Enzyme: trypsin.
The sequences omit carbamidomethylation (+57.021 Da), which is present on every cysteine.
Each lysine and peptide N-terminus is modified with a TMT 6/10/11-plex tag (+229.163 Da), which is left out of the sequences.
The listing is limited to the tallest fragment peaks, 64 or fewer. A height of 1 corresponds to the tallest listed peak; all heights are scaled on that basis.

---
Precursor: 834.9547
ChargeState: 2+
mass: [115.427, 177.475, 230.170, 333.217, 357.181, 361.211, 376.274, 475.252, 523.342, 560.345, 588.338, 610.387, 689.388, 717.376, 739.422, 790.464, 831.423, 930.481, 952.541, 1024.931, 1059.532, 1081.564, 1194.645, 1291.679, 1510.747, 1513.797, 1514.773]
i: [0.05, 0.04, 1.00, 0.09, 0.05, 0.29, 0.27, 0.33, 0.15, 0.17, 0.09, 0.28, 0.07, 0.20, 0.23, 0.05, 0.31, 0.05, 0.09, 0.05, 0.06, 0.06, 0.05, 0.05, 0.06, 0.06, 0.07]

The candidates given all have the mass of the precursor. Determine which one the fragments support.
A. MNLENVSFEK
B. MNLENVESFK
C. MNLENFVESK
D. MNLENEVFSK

MNLENVESFK, choice B. For the b and y ions, the match counts are 11 for A, 14 for B, 9 for C and 11 for D.

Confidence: 0.99
Peaks accounted for: 376.27 y_1 +K, 523.34 y_2 +F, 610.39 y_3 +S, 739.42 y_4 +E, 952.54 y_6 +NV, 1081.56 y_7 +E, 1194.65 y_8 +L, 361.21 b_1 +M, 475.25 b_2 +N, 588.34 b_3 +L, 717.38 b_4 +E, 831.42 b_5 +N, 930.48 b_6 +V, 1059.53 b_7 +E, 1291.68 y_9-NH3, 333.22 a_1, 560.35 a_3, 689.39 a_4, 230.17 tag ion